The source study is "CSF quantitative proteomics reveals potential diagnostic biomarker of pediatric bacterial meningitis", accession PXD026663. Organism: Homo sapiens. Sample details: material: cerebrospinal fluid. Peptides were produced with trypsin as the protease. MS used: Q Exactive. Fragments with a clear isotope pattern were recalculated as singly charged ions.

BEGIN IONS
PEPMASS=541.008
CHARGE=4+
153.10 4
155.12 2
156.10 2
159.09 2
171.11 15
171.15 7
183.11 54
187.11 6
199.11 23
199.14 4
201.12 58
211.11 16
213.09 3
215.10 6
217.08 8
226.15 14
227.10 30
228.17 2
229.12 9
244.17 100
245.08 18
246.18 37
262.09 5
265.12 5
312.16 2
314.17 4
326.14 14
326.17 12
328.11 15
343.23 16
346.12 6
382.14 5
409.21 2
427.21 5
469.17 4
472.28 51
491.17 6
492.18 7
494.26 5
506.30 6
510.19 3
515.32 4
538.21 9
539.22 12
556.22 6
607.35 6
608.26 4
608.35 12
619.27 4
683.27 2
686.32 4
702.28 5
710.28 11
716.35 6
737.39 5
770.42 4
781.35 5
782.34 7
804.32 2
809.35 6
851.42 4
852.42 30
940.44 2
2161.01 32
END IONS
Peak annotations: y2 +VK = 246.18; y4 +PE = 472.28; y6 +ED = 716.35; y8 +SH = 940.44; b2 +TP = 199.11; b6 = 710.28; b7 +V = 809.35; y2-H2O = 228.17; a2 = 171.11; a7 = 781.35; parent = 2161.01
Top hit: TPEVTC(cam)VVVDVSHEDPEVK with a sodium ion in place of a proton (+21.982 Da); the site is not settled
Certainty: 0.40